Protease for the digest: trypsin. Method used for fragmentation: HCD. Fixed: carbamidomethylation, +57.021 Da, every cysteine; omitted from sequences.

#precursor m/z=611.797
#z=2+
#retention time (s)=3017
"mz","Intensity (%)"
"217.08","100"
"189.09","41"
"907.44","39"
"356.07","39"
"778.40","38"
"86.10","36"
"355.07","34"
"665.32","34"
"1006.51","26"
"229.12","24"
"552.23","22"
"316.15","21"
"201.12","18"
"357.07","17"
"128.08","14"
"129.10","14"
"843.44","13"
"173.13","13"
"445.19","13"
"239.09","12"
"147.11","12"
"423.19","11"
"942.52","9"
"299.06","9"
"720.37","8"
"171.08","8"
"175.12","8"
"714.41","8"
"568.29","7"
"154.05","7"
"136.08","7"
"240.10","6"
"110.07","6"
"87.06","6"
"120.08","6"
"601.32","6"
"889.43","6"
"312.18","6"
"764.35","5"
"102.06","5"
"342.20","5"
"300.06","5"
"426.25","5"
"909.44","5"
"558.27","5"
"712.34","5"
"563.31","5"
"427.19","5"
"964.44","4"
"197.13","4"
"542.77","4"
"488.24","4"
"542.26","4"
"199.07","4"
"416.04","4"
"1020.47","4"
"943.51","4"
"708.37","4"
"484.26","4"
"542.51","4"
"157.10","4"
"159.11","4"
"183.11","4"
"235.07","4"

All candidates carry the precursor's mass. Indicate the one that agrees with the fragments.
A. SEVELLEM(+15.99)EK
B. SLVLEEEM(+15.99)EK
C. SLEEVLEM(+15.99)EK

(A)
Matches among the b and y ions: 11 for A, 4 for B and 6 for C.

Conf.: confident, 99%
Fragment matches:
m/z 147.11: y_1
m/z 423.19: y_3
m/z 552.23: y_4
m/z 665.32: y_5
m/z 778.40: y_6
m/z 907.44: y_7
m/z 1006.51: y_8
m/z 217.08: b_2
m/z 316.15: b_3
m/z 445.19: b_4
m/z 558.27: b_5
m/z 129.10: y_1-18
m/z 488.24: y_4-64
m/z 601.32: y_5-64
m/z 843.44: y_7-64
m/z 889.43: y_7-18
m/z 942.52: y_8-64
m/z 199.07: b_2-18
m/z 189.09: a_2
m/z 201.12: int EV-28
m/z 229.12: int EV
m/z 342.20: int VEL
m/z 86.10: immonium L/I
m/z 102.06: immonium E